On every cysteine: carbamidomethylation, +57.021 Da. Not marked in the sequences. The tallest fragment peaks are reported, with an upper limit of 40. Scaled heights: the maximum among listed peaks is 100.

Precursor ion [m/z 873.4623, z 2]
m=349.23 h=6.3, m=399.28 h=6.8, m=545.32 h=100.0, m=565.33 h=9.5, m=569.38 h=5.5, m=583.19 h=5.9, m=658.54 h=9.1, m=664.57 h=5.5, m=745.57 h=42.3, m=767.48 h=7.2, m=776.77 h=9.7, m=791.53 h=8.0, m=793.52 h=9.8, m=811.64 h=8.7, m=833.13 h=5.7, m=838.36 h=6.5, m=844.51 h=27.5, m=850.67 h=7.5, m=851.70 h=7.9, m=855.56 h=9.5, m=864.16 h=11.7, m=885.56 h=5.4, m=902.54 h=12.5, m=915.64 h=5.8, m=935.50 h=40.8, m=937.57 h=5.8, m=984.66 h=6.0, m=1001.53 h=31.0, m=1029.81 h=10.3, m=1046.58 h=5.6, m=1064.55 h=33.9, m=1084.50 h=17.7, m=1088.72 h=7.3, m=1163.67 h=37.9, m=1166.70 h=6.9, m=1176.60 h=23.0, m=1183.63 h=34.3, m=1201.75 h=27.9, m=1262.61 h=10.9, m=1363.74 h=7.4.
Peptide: IVEEVM[Oxidation]NAVSIPVMAK, probability 99%
Modifications: oxidation on M6; Formula: C76H132N18O24S2; Precursor error: -0.2 ppm; Share of listed intensity explained: 56%; Bonds covered: 9 of 15; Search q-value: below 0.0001; From protein: Pyridoxal 5'-phosphate synthase subunit PdxS (pdxS, A6QEH1); Protein's organism: Staphylococcus aureus; Precursor neutral mass: 1744.910 Da
Explained peaks: 349.23 y3; 545.32 y5; 658.54 y6; 745.57 y7; 844.51 y8; 915.64 y9; 1029.81 y10; 1176.60 y11; 767.48 y14++; 902.54 b8; 1001.53 b9; 1088.72 b10; 1201.75 b11; 885.56 b8-NH3; 984.66 b9-NH3; 1183.63 b11-H2O

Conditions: The material is from Staphylococcus aureus subsp. aureus str. Newman. Protease: trypsin. Which fragmentation method? CID. Fragment m/z values are accurate only to about 0.5.